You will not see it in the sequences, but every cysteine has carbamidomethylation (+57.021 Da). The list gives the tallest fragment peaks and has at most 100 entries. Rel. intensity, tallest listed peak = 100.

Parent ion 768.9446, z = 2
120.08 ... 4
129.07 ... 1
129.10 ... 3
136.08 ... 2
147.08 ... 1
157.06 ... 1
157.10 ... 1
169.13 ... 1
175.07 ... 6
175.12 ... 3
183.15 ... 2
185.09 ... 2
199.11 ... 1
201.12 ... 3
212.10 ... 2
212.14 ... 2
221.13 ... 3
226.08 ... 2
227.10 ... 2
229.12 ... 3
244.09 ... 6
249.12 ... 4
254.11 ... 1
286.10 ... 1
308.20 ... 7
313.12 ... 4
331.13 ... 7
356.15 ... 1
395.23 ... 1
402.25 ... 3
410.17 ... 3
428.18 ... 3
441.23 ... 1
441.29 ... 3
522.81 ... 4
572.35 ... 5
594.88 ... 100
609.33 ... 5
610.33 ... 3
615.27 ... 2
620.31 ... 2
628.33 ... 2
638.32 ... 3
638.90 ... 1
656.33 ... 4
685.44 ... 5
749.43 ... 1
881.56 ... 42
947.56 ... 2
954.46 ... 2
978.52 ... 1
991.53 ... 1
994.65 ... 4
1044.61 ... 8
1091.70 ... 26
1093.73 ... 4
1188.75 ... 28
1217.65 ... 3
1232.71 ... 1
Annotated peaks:
a2	147.08
b2-18	157.06
internal-SP-28	157.10
b2	175.07
y1	175.12
internal-SP	185.09
b3-18	244.09
internal-PPL	308.20
b4-18	331.13
internal-SPPL	395.23
y4	402.25
b5-18	428.18
y9^2	441.29
y6	572.35
y12^2	594.88
b7-18	638.32
b7	656.33
y7	685.44
y9	881.56
y10	994.65
y11	1091.70
y12	1188.75
Proposed sequence: SSSSPPLPVLGLGGLR
How sure: 99%
PTMs: none; Monoisotopic mass: 1535.8671 Da; Species: Homo sapiens; Neutral mass: 1535.875 Da; Order not fixed by the main ion series: P8-V9, G11-L12, G13-L15

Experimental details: Taxonomy: Homo sapiens. MS/MS fragmentation: HCD.